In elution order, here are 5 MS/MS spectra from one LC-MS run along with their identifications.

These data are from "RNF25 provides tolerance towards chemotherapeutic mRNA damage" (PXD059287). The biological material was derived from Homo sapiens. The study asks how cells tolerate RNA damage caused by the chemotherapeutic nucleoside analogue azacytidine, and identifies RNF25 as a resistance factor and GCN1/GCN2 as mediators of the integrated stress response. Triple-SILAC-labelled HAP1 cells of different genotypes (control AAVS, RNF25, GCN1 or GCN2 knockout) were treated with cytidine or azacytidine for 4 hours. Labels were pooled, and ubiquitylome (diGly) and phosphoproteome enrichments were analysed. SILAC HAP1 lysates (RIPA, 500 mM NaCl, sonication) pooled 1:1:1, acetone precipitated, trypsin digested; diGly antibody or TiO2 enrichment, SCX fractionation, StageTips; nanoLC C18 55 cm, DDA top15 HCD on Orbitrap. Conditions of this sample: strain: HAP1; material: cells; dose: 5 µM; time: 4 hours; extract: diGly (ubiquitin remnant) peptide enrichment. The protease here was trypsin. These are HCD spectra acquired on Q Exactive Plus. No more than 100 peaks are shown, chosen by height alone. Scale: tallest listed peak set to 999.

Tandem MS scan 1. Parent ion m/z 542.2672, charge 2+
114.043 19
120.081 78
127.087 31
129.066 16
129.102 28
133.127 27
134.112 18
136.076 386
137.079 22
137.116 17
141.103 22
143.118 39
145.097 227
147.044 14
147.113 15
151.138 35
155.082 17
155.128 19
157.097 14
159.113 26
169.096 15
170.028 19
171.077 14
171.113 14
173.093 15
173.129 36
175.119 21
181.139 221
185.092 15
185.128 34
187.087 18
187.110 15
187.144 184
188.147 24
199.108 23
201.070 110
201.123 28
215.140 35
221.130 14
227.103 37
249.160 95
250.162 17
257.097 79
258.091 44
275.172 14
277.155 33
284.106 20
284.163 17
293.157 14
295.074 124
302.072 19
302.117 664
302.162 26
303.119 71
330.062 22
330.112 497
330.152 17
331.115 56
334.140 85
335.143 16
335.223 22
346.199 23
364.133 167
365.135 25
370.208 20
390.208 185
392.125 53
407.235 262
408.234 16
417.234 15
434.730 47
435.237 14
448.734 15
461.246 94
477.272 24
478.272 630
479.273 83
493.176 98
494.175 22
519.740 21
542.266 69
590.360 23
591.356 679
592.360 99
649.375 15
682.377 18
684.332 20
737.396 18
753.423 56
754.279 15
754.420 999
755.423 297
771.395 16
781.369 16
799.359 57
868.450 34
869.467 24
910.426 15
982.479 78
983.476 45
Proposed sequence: TC[+125.0477]YIAPER[+6.0201] - 90%
Precursor neutral mass: 1082.520 Da
Peaks accounted for: 136.076 -> Imm-Y, 137.079 -> Imm-Y isotope, 141.103 -> internal AP-28, 169.096 -> internal AP, 181.139 -> y1, 185.128 -> internal IA, 199.108 -> internal PE-28, 227.103 -> internal PE, 249.160 -> internal YI-28, 250.162 -> internal YI-28 isotope, 277.155 -> internal YI, 293.157 -> y2-17, 302.117 -> a2, 303.119 -> a2 isotope, 330.112 -> b2, 331.115 -> b2 isotope, 364.133 -> internal C[+125.0477]Y-28, 365.135 -> internal C[+125.0477]Y-28 isotope, 390.208 -> y3-17, 392.125 -> internal C[+125.0477]Y, 407.235 -> y3, 461.246 -> y4-17, 478.272 -> y4, 479.273 -> y4 isotope, 493.176 -> b3, 494.175 -> b3 isotope, 542.266 -> parent^2+, 591.356 -> y5, 592.360 -> y5 isotope, 737.396 -> y6-17, 754.420 -> y6, 755.423 -> y6 isotope, 982.479 -> y7, 983.476 -> y7 isotope

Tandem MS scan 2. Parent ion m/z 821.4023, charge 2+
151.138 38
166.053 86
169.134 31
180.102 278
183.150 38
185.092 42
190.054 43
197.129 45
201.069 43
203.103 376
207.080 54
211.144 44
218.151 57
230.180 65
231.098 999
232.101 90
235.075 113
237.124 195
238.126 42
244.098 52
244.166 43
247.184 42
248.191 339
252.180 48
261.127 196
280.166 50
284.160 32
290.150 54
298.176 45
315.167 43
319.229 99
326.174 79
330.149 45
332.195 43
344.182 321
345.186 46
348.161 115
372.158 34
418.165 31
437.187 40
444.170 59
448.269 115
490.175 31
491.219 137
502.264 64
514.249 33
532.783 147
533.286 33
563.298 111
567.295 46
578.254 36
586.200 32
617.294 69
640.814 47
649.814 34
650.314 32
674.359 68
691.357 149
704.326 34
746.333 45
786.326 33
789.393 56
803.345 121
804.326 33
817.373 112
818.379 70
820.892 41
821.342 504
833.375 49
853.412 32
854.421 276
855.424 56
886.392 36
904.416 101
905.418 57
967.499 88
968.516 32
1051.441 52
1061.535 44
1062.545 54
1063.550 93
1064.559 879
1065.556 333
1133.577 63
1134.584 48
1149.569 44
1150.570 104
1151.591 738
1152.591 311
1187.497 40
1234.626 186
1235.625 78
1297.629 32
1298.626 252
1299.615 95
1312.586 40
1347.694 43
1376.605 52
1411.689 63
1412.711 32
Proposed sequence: TEIM[Oxidation]SPLYQDEAPK[Label:2H(4)] - 99%
Theoretical neutral mass: 1640.7905 Da
Precursor neutral mass: 1640.790 Da
Peaks accounted for: 151.138 -> y1, 183.150 -> internal PL-28, 185.092 -> internal SP, 203.103 -> a2, 207.080 -> internal M[Oxidation]S-28, 211.144 -> internal PL, 230.180 -> y2-18, 231.098 -> b2, 232.101 -> b2 isotope, 235.075 -> internal M[Oxidation]S, 248.191 -> y2, 261.127 -> internal IM[Oxidation], 280.166 -> internal SPL-18, 298.176 -> internal SPL, 319.229 -> y3, 326.174 -> b3-18, 330.149 -> internal IM[Oxidation]S-18, 344.182 -> b3, 345.186 -> b3 isotope, 348.161 -> internal IM[Oxidation]S, 444.170 -> internal QDEA, 448.269 -> y4, 491.219 -> b4, 502.264 -> internal PLYQ, 514.249 -> b5-64, 532.783 -> y9^2+, 533.286 -> y9^2+ isotope, 563.298 -> y5, 567.295 -> y10-18^2+, 578.254 -> b5, 617.294 -> internal PLYQD, 640.814 -> y11-18^2+, 649.814 -> y11^2+, 650.314 -> y11^2+ isotope, 691.357 -> y6, 746.333 -> internal PLYQDE, 854.421 -> y7, 855.424 -> y7 isotope, 967.499 -> y8, 1064.559 -> y9, 1065.556 -> y9 isotope, 1133.577 -> y10-18, 1134.584 -> y10-18 isotope, 1151.591 -> y10, 1152.591 -> y10 isotope, 1234.626 -> y11-64, 1235.625 -> y11-64 isotope, 1298.626 -> y11, 1376.605 -> b12-18

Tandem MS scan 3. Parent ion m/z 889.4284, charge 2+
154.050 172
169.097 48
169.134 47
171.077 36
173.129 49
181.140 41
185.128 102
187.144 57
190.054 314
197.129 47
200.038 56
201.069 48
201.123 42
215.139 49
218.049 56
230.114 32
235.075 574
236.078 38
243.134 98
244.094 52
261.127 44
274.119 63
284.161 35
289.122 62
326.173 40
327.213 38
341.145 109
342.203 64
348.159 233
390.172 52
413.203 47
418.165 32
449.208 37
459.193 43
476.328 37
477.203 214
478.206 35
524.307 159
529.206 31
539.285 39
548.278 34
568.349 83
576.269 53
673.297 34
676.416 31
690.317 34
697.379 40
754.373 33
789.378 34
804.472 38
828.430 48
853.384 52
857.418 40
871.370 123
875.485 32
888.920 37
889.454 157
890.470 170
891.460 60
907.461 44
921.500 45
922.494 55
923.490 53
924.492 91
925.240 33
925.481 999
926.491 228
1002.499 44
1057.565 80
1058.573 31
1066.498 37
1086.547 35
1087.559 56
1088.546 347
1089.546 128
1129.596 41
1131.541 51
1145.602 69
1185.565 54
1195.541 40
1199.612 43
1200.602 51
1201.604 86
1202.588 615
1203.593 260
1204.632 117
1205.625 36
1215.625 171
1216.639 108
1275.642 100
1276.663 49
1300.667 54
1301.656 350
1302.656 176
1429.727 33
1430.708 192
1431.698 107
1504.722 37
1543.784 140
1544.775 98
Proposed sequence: SM[Oxidation]LEVNYPMENGIVR[Label:13C(6)15N(4)] - 99%
Theoretical neutral mass: 1776.8414 Da
Precursor neutral mass: 1776.842 Da
Peaks accounted for: 171.077 -> b2-64, 185.128 -> y1, 215.139 -> internal LE-28, 235.075 -> b2, 236.078 -> b2 isotope, 243.134 -> internal LE, 244.094 -> internal EN, 261.127 -> internal M[Oxidation]L, 284.161 -> b3-64, 342.203 -> internal LEV, 348.159 -> b3, 390.172 -> internal M[Oxidation]LE, 413.203 -> b4-64, 449.208 -> a4, 459.193 -> b4-18, 477.203 -> b4, 478.206 -> b4 isotope, 529.206 -> internal PMENG, 548.278 -> a5, 568.349 -> y5, 576.269 -> b5, 690.317 -> b6, 789.378 -> b7-64, 828.430 -> y7, 853.384 -> b7, 925.481 -> y8, 926.491 -> y8 isotope, 1088.546 -> y9, 1089.546 -> y9 isotope, 1185.565 -> y10-17, 1202.588 -> y10, 1203.593 -> y10 isotope, 1301.656 -> y11, 1302.656 -> y11 isotope, 1430.708 -> y12, 1543.784 -> y13, 1544.775 -> y13 isotope

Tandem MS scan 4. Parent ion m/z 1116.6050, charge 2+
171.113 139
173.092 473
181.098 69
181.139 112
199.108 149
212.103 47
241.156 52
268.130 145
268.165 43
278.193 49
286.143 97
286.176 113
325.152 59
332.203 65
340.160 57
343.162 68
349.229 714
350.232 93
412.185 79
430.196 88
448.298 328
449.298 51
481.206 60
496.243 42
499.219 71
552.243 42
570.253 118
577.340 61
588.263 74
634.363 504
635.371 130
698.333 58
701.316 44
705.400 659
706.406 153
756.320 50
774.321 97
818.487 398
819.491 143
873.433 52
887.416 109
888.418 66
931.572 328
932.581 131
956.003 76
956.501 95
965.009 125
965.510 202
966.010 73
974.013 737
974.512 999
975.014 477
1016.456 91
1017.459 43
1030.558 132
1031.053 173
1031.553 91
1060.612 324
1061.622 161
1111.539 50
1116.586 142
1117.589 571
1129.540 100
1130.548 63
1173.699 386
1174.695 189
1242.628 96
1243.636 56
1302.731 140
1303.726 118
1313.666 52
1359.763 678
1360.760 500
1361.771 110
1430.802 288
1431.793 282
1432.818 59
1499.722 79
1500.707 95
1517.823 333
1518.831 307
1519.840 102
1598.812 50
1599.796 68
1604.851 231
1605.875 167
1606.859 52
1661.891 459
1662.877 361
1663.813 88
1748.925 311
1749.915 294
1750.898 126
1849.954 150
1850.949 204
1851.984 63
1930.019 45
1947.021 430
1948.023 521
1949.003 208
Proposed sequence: TALPTSGSSAGELELLAGEVPAR[Label:13C(6)] - 90%
Theoretical neutral mass: 2231.1741 Da
Precursor neutral mass: 2231.195 Da
Peaks accounted for: 171.113 -> internal PT-28, 173.092 -> b2, 181.098 -> internal PT-18, 181.139 -> y1, 199.108 -> internal PT, 268.165 -> b3-18, 286.176 -> b3, 332.203 -> y3-17, 343.162 -> internal PTSG, 349.229 -> y3, 350.232 -> y3 isotope, 430.196 -> internal PTSGS, 448.298 -> y4, 449.298 -> y4 isotope, 577.340 -> y5, 634.363 -> y6, 635.371 -> y6 isotope, 705.400 -> y7, 706.406 -> y7 isotope, 818.487 -> y8, 819.491 -> y8 isotope, 873.433 -> b10, 931.572 -> y9, 932.581 -> y9 isotope, 965.009 -> y20-18^2+, 965.510 -> y20-17^2+, 966.010 -> y20-17^2+ isotope, 974.013 -> y20^2+, 974.512 -> y20^2+ isotope, 975.014 -> y20^2+ 2nd isotope, 1030.558 -> y21^2+, 1031.053 -> y21^2+ isotope, 1031.553 -> y21^2+ 2nd isotope, 1060.612 -> y10, 1061.622 -> y10 isotope, 1173.699 -> y11, 1174.695 -> y11 isotope, 1302.731 -> y12, 1303.726 -> y12 isotope, 1359.763 -> y13, 1360.760 -> y13 isotope, 1361.771 -> y13 2nd isotope, 1430.802 -> y14, 1431.793 -> y14 isotope, 1517.823 -> y15, 1518.831 -> y15 isotope, 1519.840 -> y15 2nd isotope, 1598.812 -> b17, 1604.851 -> y16, 1661.891 -> y17, 1748.925 -> y18, 1749.915 -> y18 isotope, 1849.954 -> y19, 1850.949 -> y19 isotope, 1930.019 -> y20-17, 1947.021 -> y20, 1948.023 -> y20 isotope

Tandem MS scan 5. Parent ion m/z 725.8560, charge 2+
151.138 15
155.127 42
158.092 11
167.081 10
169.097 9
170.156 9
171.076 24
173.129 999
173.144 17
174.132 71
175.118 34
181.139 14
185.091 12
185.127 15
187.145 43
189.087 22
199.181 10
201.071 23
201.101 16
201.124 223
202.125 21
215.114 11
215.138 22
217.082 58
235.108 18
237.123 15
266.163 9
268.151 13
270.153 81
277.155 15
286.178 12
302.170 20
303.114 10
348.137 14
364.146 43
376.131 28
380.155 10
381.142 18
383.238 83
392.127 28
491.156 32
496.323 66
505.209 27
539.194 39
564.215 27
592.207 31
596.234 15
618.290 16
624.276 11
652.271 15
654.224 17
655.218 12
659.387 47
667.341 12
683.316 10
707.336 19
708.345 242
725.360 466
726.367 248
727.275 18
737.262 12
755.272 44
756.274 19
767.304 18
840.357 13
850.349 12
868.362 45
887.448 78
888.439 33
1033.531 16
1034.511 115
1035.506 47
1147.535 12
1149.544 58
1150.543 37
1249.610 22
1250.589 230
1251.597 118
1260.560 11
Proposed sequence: TVTDFC[+125.0477]YLLDK[+8.0142] - 90%
Precursor neutral mass: 1449.697 Da
Peaks accounted for: 155.127 -> y1, 173.129 -> a2, 174.132 -> a2 isotope, 189.087 -> internal TD-28, 201.124 -> b2, 202.125 -> b2 isotope, 217.082 -> internal TD, 270.153 -> y2, 277.155 -> internal YL, 302.170 -> b3, 348.137 -> internal FC[+125.0477]-28, 376.131 -> internal FC[+125.0477], 383.238 -> y3, 392.127 -> internal C[+125.0477]Y, 491.156 -> internal DFC[+125.0477], 496.323 -> y4, 505.209 -> internal C[+125.0477]YL, 539.194 -> internal FC[+125.0477]Y, 592.207 -> internal TDFC[+125.0477], 654.224 -> internal DFC[+125.0477]Y, 659.387 -> y5, 887.448 -> y6, 1034.511 -> y7, 1035.506 -> y7 isotope, 1149.544 -> y8, 1150.543 -> y8 isotope, 1250.589 -> y9, 1251.597 -> y9 isotope